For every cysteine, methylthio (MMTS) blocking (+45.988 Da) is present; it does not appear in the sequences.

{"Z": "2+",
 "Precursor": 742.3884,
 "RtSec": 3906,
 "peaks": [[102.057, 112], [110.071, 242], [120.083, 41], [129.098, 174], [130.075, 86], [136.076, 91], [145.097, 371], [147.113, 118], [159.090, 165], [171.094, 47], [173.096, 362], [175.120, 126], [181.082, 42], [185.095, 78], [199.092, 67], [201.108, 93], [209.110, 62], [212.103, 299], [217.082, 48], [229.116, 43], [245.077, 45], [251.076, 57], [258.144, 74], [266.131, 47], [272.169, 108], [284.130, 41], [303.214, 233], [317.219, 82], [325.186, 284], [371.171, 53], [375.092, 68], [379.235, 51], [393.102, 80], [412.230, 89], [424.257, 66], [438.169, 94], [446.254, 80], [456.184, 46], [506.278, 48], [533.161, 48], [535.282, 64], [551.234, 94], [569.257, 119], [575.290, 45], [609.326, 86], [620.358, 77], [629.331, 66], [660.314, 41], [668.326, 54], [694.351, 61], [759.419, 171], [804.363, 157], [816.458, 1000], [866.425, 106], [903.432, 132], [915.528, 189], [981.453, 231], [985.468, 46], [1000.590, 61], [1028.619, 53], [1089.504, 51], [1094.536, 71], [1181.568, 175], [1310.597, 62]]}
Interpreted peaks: y1 +R = 175.120 | y2 +K = 303.214 | y7 = 816.458 | y8 +V = 915.528 | y9 +L = 1028.619 | y11++ +PN = 620.358 | b2 +ED = 245.077 | b5 +PNL = 569.257 | b6 +V = 668.326 | b11 = 1181.568 | a2 = 217.082 | internal-PNL = 325.186 | internal-PNLV = 424.257
Peptide: EDPNLVPSITDKR
How sure: 99%
Modifications: none
Bond coverage: 6 of 12
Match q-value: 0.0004
Protein: Cytochrome c oxidase subunit 5B, mitochondrial (COX5B, A0A8V0Z2Y8)
Taxon: Gallus gallus
Measured neutral mass: 1482.762 Da
Residues whose order the peaks leave open: E1-D2, P3-N4, P7-D11
Another precursor seems to contribute: TAESLDEQYEGLK/2 at m/z 741.85, with y1 = 147.113 | y3 = 317.219 | y5 = 609.326 | y7 = 866.425 | y8 = 981.453 | y9 = 1094.536

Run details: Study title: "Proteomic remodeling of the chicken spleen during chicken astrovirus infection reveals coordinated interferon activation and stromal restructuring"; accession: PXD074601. Sample origin: Gallus gallus. Conditions of this sample: strain: specific-pathogen-free White Leghorn; material: spleen; time: 4 days post-infection. enzyme=trypsin. Instrument used: Q Exactive.